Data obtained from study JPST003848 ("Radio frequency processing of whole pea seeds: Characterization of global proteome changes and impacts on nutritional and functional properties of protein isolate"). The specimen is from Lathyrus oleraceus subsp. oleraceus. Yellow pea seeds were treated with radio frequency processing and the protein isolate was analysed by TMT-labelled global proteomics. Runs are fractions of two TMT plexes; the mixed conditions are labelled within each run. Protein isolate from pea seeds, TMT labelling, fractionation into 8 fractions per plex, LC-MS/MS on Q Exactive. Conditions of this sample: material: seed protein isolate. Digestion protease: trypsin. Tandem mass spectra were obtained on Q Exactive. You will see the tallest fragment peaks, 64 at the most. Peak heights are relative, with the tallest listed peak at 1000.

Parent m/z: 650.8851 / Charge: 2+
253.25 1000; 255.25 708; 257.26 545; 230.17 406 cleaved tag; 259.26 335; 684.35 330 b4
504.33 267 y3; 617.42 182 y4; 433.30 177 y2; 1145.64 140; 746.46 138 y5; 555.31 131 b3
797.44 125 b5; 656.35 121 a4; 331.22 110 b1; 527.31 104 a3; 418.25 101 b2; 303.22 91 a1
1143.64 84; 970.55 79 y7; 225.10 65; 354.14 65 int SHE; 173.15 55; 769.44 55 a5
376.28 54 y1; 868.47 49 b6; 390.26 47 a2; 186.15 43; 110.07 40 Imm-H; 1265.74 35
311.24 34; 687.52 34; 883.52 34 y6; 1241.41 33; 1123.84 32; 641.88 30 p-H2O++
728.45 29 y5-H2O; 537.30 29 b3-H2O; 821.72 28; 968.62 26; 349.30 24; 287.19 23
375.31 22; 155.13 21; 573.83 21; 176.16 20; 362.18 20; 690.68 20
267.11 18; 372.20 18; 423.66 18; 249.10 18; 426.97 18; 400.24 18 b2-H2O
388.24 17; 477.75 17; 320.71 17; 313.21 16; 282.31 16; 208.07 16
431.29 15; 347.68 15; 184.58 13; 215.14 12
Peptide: [+229.1629]-TSHEIAGK[+229.1629]
Certainty: 99%
Molecular formula: C51[13C]8H99N13[15N]2O17 | Theoretical neutral mass: 1299.7552 Da | Intensity explained: 44% | Bond coverage: 7 of 7 | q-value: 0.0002 | Species: Pisum sativum | Observed mass: 1299.756 Da